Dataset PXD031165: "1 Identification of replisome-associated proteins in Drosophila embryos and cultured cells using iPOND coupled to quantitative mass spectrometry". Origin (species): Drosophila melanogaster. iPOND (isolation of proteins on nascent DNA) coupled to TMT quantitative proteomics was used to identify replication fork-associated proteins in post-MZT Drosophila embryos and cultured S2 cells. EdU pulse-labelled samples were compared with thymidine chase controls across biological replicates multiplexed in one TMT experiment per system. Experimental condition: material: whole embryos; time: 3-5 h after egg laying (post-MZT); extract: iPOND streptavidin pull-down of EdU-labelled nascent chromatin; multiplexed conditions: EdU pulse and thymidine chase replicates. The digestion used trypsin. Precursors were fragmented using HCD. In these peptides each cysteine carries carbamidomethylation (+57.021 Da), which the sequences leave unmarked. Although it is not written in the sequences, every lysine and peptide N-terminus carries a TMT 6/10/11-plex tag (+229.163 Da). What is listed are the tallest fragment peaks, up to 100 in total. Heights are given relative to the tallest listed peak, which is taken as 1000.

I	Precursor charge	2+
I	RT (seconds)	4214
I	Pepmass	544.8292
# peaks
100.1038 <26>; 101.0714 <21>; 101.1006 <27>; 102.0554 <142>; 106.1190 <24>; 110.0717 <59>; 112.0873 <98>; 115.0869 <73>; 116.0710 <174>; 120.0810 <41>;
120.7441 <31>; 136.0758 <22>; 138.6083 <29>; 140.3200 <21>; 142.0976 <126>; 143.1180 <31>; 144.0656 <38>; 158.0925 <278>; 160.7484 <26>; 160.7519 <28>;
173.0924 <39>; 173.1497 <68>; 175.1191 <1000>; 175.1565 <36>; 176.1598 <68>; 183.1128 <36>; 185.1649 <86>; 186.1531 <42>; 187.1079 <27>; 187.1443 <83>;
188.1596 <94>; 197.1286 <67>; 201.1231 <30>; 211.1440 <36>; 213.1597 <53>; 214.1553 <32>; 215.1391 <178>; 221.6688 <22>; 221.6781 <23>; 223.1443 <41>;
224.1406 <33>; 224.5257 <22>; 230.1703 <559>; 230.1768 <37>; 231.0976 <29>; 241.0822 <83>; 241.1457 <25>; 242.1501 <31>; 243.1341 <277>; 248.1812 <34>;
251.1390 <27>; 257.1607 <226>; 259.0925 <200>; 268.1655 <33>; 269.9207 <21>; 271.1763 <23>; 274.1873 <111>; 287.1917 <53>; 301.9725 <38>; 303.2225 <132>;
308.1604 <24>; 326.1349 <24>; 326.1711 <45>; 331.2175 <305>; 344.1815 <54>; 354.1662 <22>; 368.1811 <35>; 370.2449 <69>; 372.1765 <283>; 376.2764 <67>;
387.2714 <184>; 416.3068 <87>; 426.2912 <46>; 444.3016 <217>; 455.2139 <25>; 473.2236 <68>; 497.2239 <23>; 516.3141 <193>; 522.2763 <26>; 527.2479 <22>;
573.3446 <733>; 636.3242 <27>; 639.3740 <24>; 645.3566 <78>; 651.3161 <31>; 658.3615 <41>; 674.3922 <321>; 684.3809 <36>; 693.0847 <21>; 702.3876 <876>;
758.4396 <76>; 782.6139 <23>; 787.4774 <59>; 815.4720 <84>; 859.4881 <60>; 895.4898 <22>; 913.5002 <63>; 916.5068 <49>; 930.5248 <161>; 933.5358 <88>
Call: TIEEIVR
Confidence: 99%
Could also be: none in contention
Modified residues: only the fixed ones; Chemical formula: C45[13C]4H86N11[15N]O15; Theoretical neutral mass: 1087.6440 Da; Bonds covered: 6 of 6; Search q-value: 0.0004; From protein: Su(Var)2-HP2, isoform A (Su(var)2-HP2, A1Z9S6); Observed mass: 1087.644 Da; Stretches of unproven order: none
Fragment matches: 175.1191 y(1), 274.1873 y(2), 387.2714 y(3), 516.3141 y(4), 645.3566 y(5), 758.4396 y(6), 331.2175 b(1), 444.3016 b(2), 573.3446 b(3), 702.3876 b(4), 815.4720 b(5), 158.0925 y(1)-NH3, 257.1607 y(2)-NH3, 370.2449 y(3)-NH3, 426.2912 b(2)-H2O, 684.3809 b(4)-H2O, 303.2225 a(1), 416.3068 a(2), 674.3922 a(4), 787.4774 a(5), 185.1649 internal IV-CO, 213.1597 internal IV, 215.1391 internal IE-CO, 231.0976 internal EE-CO, 241.0822 internal EE-H2O, 243.1341 internal IE, 259.0925 internal EE, 354.1662 internal IEE-H2O, 372.1765 internal IEE, 102.0554 imm(E), 112.0873 imm(R-NH3), 230.1703 intact tag